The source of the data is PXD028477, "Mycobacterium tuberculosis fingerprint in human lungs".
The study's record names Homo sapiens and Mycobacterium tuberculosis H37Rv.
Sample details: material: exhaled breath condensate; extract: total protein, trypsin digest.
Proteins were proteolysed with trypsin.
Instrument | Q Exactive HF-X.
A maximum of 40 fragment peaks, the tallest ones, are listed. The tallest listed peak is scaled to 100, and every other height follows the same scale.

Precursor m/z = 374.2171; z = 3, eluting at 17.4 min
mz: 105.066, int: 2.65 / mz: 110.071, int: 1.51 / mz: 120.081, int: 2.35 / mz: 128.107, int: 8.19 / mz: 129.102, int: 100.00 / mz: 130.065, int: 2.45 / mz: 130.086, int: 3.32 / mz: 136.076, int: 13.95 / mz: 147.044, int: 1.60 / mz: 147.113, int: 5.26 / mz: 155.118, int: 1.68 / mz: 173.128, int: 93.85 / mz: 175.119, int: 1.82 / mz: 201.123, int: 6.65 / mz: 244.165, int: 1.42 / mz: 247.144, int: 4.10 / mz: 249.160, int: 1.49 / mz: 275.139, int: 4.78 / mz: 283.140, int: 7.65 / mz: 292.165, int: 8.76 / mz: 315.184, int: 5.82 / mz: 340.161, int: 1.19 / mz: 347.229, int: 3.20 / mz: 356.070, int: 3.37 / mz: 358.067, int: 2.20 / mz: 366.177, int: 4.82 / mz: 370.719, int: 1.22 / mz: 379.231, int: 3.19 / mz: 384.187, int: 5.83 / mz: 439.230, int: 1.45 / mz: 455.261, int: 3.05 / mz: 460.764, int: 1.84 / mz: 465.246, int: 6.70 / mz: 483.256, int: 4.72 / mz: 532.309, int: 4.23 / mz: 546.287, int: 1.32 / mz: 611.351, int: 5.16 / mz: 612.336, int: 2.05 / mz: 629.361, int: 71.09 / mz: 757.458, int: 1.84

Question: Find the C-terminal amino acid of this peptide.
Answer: The residue is lysine (K).

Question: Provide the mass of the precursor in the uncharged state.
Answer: Applying (m/z − 1.00728) × 3 yields 1119.629 Da.

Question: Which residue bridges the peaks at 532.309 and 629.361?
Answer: That is a gap of 97.052, so it matches proline (P) (residue mass 97.053).

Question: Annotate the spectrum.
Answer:
y1-H2O	129.102
y1-NH3	130.086
immonium Y	136.076
y1	147.113
a2	173.128
b2	201.123
internal-PGQ	283.140
internal-YK	292.165
y6^2	315.184
y3	347.229
y7-NH3^2	370.719
y7^2	379.231
internal-PGQT	384.187
y8^2	460.764
internal-PGQTV	483.256
y5	532.309
y6-H2O	611.351
y6-NH3	612.336
y6	629.361
y7	757.458

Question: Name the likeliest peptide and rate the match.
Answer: SIYKPGQTVK (0.99)

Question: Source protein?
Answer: Alpha-2-macroglobulin (A2M, P01023, Homo sapiens), residues 136 to 145.

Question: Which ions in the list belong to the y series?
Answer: y1, y3, y5, y6, y7 and y8.

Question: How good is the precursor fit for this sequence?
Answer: From the calculated m/z, 374.2169, an error of +0.6 ppm follows.

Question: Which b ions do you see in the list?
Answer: b2.